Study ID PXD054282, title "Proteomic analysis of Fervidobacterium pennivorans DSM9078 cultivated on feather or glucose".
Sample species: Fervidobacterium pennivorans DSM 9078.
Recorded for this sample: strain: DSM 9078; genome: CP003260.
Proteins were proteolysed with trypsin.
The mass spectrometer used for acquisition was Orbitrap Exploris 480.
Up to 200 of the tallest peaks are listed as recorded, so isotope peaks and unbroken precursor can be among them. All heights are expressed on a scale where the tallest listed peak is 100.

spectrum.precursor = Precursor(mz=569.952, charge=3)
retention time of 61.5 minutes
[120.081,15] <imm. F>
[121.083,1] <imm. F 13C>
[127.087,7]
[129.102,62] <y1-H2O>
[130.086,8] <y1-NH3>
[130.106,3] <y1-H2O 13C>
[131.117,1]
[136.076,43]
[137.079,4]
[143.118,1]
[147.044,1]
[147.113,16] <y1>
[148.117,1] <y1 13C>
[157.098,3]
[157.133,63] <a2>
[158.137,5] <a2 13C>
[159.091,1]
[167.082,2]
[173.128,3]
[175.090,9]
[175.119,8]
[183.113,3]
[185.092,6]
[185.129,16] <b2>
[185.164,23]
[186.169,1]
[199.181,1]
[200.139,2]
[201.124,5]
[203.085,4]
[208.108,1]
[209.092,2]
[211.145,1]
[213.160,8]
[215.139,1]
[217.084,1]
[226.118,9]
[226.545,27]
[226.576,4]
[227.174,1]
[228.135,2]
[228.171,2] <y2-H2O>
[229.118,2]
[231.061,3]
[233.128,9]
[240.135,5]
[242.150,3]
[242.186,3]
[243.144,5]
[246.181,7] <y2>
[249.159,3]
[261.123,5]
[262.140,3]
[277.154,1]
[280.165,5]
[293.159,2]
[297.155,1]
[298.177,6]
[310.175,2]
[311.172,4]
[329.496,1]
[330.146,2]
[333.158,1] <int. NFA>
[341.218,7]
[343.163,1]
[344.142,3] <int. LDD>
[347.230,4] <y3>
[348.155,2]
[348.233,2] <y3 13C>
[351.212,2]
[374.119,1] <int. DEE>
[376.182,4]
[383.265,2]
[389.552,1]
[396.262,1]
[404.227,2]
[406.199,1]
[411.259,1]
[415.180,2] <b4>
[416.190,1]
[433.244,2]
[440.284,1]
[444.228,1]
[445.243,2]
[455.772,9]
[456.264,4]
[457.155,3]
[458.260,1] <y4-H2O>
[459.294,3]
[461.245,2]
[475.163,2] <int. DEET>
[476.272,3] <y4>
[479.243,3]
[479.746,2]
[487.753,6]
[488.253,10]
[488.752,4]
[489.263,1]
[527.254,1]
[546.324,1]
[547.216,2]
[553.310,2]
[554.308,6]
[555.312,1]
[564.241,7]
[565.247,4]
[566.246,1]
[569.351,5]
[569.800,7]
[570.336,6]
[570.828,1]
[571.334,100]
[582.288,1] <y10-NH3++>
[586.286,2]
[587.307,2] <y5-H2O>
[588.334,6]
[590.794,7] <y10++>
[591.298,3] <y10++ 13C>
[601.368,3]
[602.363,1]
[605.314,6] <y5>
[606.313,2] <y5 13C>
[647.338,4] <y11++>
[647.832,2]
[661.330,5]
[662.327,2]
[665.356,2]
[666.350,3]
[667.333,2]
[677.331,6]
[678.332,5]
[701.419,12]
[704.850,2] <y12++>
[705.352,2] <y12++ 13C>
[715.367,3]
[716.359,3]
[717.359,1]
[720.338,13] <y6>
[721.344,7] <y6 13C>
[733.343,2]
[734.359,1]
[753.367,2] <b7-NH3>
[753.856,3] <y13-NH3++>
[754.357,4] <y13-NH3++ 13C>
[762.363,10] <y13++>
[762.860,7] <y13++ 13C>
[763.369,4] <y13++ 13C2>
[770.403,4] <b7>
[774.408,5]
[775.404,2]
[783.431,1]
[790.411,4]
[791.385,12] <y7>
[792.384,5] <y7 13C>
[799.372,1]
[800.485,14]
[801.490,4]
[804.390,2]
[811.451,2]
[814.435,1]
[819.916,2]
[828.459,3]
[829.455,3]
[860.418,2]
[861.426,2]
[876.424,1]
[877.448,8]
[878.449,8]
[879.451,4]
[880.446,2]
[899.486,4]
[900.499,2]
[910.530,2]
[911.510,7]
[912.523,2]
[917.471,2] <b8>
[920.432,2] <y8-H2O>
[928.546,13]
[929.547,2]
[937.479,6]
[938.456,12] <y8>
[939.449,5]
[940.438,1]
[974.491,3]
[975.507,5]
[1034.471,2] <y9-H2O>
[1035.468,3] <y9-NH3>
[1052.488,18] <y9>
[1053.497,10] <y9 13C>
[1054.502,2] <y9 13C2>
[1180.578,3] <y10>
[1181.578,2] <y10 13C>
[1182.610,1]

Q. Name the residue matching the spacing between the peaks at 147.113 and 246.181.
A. For a gap of 99.068, the match is valine (V), with residue mass 99.068.

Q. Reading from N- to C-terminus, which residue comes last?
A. It is lysine (K).

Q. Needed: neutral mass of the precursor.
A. 1706.834 Da = 3 × (m/z − 1.00728).

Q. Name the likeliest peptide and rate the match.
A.
1) ALDDLKNFADEETVK | 99%
Looks chimeric with: VIQVIENVVK (2+), giving b2 213.160, b3 341.218, b4 440.284, y4 459.294, y5 588.334, y6 701.419, y7 800.485, y8 928.546